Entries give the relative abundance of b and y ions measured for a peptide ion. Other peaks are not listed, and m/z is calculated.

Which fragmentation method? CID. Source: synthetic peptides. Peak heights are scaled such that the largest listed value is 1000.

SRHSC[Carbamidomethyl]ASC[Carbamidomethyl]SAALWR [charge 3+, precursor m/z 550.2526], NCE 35
175.1190  39 "y1" / 244.1404  59 "b2" / 273.1634  20 "y4(2+)" / 314.6346  98 "b5(2+)" / 350.1532  157 "b6(2+)" /
361.1983  196 "y2" / 381.1993  78 "b3" / 393.6692  294 "b7(2+)" / 432.2133  137 "y7(2+)" / 468.2314  118 "b4" /
473.6845  510 "b8(2+)" / 474.2823  765 "y3" / 475.7293  177 "y8(2+)" / 511.2478  78 "y9(2+)" / 517.2006  314 "b9(2+)" /
545.3195  1000 "y4" / 588.2377  412 "b11(2+)" / 591.2631  59 "y10(2+)" / 616.3566  392 "y5" / 628.2620  59 "b5" /
634.7792  39 "y11(2+)" / 644.7797  274 "b12(2+)" / 699.2991  118 "b6" / 703.3886  686 "y6" / 737.8193  59 "b13(2+)" /
781.3592  20 "y13(2+)" / 786.3312  118 "b7" / 863.4193  235 "y7" / 946.3618  20 "b8" / 950.4512  137 "y8" /
1021.4884  59 "y9"

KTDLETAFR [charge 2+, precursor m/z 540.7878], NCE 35
175.1190  94 "y1" / 230.1499  47 "b2" / 312.1610  12 "y5(2+)" / 322.1874  59 "y2" / 344.6792  12 "b6(2+)" /
345.1768  106 "b3" / 368.7030  12 "y6(2+)" / 380.1978  12 "b7(2+)" / 393.2245  94 "y3" / 426.2165  35 "y7(2+)" /
453.7320  24 "b8(2+)" / 458.2609  71 "b4" / 476.7404  82 "y8(2+)" / 494.2722  341 "y4" / 587.3035  82 "b5" /
623.3148  341 "y5" / 688.3512  35 "b6" / 736.3988  447 "y6" / 759.3883  35 "b7" / 851.4258  624 "y7" /
906.4567  59 "b8" / 952.4734  1000 "y8"

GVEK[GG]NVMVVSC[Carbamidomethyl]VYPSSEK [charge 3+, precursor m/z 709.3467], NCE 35
264.6425  10 "b4(2+)" / 274.1397  10 "y5(2+)" / 276.1554  40 "y2" / 286.1397  30 "b3" / 355.6714  20 "y6(2+)" /
363.1874  60 "y3" / 371.1981  10 "b6(2+)" / 405.2056  40 "y7(2+)" / 436.7184  30 "b7(2+)" / 450.2195  130 "y4" /
485.2209  120 "y8(2+)" / 486.2526  260 "b8(2+)" / 528.2776  400 "b4" / 535.7868  220 "b9(2+)" / 547.2722  1000 "y5" /
578.2712  360 "y10(2+)" / 579.3028  220 "b10(2+)" / 627.8054  170 "y11(2+)" / 642.3206  60 "b5" / 659.3181  320 "b11(2+)" /
693.3256  180 "y12(2+)" / 741.3890  80 "b6" / 742.8598  60 "y13(2+)" / 790.3840  730 "b13(2+)" / 799.8813  70 "y14(2+)" /
809.4039  340 "y7" / 838.9104  110 "b14(2+)" / 872.4294  170 "b7" / 882.4264  80 "b15(2+)" / 920.9503  70 "y15(2+)" /
925.9424  130 "b16(2+)" / 969.4346  250 "y8" / 971.4979  220 "b8" / 985.4715  130 "y16(2+)" / 990.4637  120 "b17(2+)" /
1056.4667  350 "y9" / 1070.5663  180 "b9" / 1155.5350  90 "y10" / 1157.5983  40 "b10" / 1254.6035  30 "y11"

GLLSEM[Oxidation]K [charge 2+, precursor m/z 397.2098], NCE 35
147.1128  10 "y1" / 171.1128  280 "b2" / 284.1969  230 "b3" / 294.1482  40 "y2" / 312.1571  340 "y5(2+)" /
368.6991  40 "y6(2+)" / 371.2289  60 "b4" / 423.1908  60 "y3" / 500.2715  10 "b5" / 510.2228  640 "y4" /
623.3069  1000 "y5" / 647.3069  20 "b6"

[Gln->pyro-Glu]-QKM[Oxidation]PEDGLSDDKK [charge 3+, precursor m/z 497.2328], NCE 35
147.1128  50 "y1" / 194.0885  10 "b3(2+)" / 195.6210  30 "y3(2+)" / 240.1343  170 "b2" / 242.6149  90 "b4(2+)" /
253.1345  30 "y4(2+)" / 275.2078  230 "y2" / 296.6505  90 "y5(2+)" / 307.1361  30 "b5(2+)" / 353.1925  50 "y6(2+)" /
364.6496  30 "b6(2+)" / 381.7032  230 "y7(2+)" / 387.1697  220 "b3" / 390.2347  70 "y3" / 393.1603  50 "b7(2+)" /
439.2167  500 "y8(2+)" / 449.7024  30 "b8(2+)" / 484.2224  90 "b4" / 503.7380  30 "y9(2+)" / 505.2617  70 "y4" /
550.7319  140 "b10(2+)" / 552.2644  200 "y10(2+)" / 592.2937  460 "y5" / 608.2454  120 "b11(2+)" / 613.2650  70 "b5" /
625.7821  1000 "y11(2+)" / 672.2928  140 "b12(2+)" / 689.8296  160 "y12(2+)" / 705.3777  60 "y6" / 728.2920  150 "b6" /
762.3992  40 "y7" / 785.3134  180 "b7" / 877.4261  30 "y8" / 898.3975  70 "b8" / 1215.4834  10 "b11"

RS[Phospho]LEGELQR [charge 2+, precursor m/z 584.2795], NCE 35
175.1190  60 "y1" / 301.6665  30 "y5(2+)" / 303.1775  100 "y2" / 312.1311  10 "b5(2+)" / 324.1068  220 "b2" /
366.1878  10 "y6(2+)" / 376.6524  20 "b6(2+)" / 416.2616  440 "y3" / 437.1908  60 "b3" / 497.2237  30 "b8(2+)" /
506.2290  90 "y8(2+)" / 545.3042  240 "y4" / 566.2334  1000 "b4" / 602.3256  550 "y5" / 623.2549  30 "b5" /
731.3682  160 "y6" / 752.2975  220 "b6" / 844.4523  320 "y7" / 865.3815  110 "b7" / 993.4401  170 "b8" /
1011.4507  80 "y8"

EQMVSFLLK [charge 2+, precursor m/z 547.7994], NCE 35
258.1085  20 "b2" / 260.1969  40 "y2" / 373.2809  60 "y3" / 419.2488  50 "y7(2+)" / 488.2173  10 "b4" /
520.3494  120 "y4" / 607.3813  1000 "y5" / 706.4498  180 "y6" / 837.4903  180 "y7"

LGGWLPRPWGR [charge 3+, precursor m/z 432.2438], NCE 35
171.1128  50 "b2" / 384.7168  160 "y6(2+)" / 414.2136  40 "b4" / 441.2589  90 "y7(2+)" / 527.2977  20 "b5" /
534.2985  50 "y8(2+)" / 562.8093  350 "y9(2+)" / 591.3199  1000 "y10(2+)"